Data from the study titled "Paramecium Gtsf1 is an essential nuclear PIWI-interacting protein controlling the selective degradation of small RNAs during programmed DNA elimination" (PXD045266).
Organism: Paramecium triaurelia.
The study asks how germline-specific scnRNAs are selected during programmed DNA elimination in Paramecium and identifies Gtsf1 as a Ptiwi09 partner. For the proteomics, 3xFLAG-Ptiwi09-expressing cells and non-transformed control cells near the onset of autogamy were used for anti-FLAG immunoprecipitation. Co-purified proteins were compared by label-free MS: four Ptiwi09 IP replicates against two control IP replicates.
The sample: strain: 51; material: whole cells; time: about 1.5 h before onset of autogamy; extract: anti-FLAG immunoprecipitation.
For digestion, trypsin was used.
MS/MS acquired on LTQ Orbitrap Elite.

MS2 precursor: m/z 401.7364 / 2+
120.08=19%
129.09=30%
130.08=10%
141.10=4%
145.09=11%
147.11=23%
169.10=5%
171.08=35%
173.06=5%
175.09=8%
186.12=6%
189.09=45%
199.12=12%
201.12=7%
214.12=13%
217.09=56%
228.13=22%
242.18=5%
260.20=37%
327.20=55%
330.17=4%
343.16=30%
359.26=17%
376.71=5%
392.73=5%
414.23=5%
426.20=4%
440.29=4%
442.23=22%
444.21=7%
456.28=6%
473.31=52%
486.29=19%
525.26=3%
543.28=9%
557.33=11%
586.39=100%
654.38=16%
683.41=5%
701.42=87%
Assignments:
  147.11 y1
  186.12 int(NV-CO)
  189.09 a2
  214.12 int(NV)
  217.09 b2
  228.13 int(IN)
  260.20 y2
  327.20 int(INV)
  330.17 b3
  343.16 int(DIN)
  359.26 y3
  392.73 precursor-H2O 2+
  426.20 b4-H2O
  440.29 int(INVL)
  442.23 int(DINV)
  444.21 b4
  456.28 y4-NH3
  473.31 y4
  525.26 b5-H2O
  543.28 b5
  586.39 y5
  683.41 y6-H2O
  701.42 y6
Best candidate: TDINVLK (near certain)
Calculated mass: 801.4596 Da | Intensity explained: 75% | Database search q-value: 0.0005 | Precursor neutral mass: 801.458 Da | Order not fixed by the main ion series: none